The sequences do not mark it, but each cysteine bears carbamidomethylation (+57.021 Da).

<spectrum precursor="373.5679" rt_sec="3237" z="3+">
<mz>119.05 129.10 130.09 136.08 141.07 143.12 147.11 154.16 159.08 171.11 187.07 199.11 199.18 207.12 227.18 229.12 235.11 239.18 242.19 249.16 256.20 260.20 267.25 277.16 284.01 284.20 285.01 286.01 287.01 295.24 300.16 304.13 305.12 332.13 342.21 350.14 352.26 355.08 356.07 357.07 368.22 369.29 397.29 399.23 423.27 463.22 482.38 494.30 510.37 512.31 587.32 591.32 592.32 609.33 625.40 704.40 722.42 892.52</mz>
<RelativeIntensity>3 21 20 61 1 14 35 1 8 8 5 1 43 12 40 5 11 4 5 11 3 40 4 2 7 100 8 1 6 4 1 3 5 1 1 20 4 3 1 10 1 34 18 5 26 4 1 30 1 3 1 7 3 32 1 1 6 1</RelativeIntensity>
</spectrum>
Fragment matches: 147.11 (y1), 260.20 (y2), 423.27 (y3), 494.30 (y4), 609.33 (y5), 722.42 (y6), 892.52 (y8), 227.18 (b2), 284.20 (b3), 397.29 (b4), 510.37 (b5), 625.40 (b6), 129.10 (y1-H2O), 130.09 (y1-NH3), 242.19 (y2-H2O), 591.32 (y5-H2O), 704.40 (y6-H2O), 199.18 (a2), 256.20 (a3), 369.29 (a4), 482.38 (a5), 143.12 (internal LG-CO), 159.08 (internal DA-CO), 171.11 (internal LG), 187.07 (internal DA), 207.12 (internal AY-CO), 229.12 (internal LD), 235.11 (internal AY), 249.16 (internal YL-CO), 277.16 (internal YL), 300.16 (internal LDA), 342.21 (internal LLD), 350.14 (internal DAY), 399.23 (internal GLLD), 463.22 (internal LDAY), 136.08 (Y immonium)
Match: ILGLLDAYLK
Confidence in the match: confident, 99%
PTMs: none
Calculated monoisotopic mass: 1117.6747 Da
Protein match: Elongation factor 1-gamma (EEF1G, P26641)
Neutral mass: 1117.682 Da

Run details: The sample was sourced from Homo sapiens. Protein digestion was performed with trypsin. Fragmentation was done with HCD.